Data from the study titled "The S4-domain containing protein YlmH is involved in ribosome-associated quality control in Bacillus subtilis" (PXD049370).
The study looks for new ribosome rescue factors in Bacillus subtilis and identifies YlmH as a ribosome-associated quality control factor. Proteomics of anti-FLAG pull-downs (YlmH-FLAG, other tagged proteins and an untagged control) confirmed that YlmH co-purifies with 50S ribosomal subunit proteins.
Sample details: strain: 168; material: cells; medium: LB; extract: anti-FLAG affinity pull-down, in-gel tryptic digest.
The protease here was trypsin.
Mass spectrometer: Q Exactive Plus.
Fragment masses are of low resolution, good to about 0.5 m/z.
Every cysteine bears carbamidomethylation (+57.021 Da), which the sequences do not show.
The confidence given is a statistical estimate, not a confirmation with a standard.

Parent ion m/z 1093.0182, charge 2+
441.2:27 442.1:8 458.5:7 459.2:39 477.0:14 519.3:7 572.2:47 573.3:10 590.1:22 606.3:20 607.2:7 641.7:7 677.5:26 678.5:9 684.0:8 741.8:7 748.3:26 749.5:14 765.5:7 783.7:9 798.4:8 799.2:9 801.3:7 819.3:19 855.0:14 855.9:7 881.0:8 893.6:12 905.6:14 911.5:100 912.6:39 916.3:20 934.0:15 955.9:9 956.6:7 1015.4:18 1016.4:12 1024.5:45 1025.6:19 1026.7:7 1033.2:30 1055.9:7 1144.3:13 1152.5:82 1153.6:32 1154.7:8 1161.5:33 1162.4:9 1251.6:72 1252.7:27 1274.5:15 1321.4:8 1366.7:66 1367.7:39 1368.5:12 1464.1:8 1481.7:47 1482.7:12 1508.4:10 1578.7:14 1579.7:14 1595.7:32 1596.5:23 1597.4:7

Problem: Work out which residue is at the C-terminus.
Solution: Lysine, K.

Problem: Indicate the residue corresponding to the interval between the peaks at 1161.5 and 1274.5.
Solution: For a gap of 113.0, the match is leucine or isoleucine (L/I), with residue mass 113.1.

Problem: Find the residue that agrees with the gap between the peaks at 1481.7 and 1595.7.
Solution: A difference of 114.0 is observed; it matches asparagine (N), residue mass 114.0.

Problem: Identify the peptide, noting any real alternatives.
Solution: [-17.0265]-QYTTLNDDVGAIYAASEDKK (near certain, 99%)

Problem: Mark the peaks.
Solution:
y8 911.5
y11 1152.5
y12 1251.6
y13 1366.7
y14 1481.7
b5-18 572.2
y9 1024.5
b4-18 459.2
y13 M+1 1367.7
y8 M+1 912.6
b11 1161.5
y15 1595.7
y11 M+1 1153.6
y12 M+1 1252.7
y7 748.3
y15 M+1 1596.5
b8-18 916.3
y5 606.3
y9 M+1 1025.6
b7 819.3
b9-18 1015.4
b12 1274.5
y16^2 855.0
y15-17 1578.7
y17^2 905.6
b15 1579.7
y14 M+1 1482.7
y18^2 955.9
b11 M+1 1162.4
y13^2 684.0
y15^2 798.4
b7-18 801.3
y4 519.3
y14^2 741.8
y5 M+1 607.2

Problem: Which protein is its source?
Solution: Methyl-accepting chemotaxis protein TlpB (tlpB, P39217), residues 100 to 119.

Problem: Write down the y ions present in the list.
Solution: y4, y5, y7, y8, y9, y11, y12, y13, y14, y15, y16, y17 and y18.

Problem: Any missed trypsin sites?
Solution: 1 left uncut: after K19.

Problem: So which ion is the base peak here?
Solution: The m/z 911.5 peak is y8, meaning the last 8 residues (YAASEDKK), charge 1+.